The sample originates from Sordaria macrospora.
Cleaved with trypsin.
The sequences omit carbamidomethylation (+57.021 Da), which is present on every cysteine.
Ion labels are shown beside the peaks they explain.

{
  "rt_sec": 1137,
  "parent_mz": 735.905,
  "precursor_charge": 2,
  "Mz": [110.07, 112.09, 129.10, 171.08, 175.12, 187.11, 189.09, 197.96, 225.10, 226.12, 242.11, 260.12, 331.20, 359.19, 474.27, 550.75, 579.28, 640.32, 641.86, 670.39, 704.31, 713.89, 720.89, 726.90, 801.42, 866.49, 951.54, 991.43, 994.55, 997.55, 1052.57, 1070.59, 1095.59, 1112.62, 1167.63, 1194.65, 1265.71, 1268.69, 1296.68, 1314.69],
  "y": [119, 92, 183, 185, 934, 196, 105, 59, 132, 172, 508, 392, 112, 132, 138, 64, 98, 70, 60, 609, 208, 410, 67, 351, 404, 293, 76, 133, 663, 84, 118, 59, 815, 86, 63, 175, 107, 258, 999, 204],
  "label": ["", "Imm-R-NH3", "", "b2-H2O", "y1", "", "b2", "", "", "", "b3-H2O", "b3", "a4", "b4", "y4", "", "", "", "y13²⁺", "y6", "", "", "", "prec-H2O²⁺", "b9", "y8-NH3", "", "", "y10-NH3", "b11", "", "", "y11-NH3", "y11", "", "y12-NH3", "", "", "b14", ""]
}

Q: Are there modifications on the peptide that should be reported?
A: Negative.

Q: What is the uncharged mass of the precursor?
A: 1469.795 Da, i.e. (m/z − 1.00728) × 2.

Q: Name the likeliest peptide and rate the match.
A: STAVTGAGRPVGLER
Confidence in the match: 0.99

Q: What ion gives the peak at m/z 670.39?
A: m/z: 670.39 | Ion: y6 | Description: the last 6 residues (PVGLER), charge 1+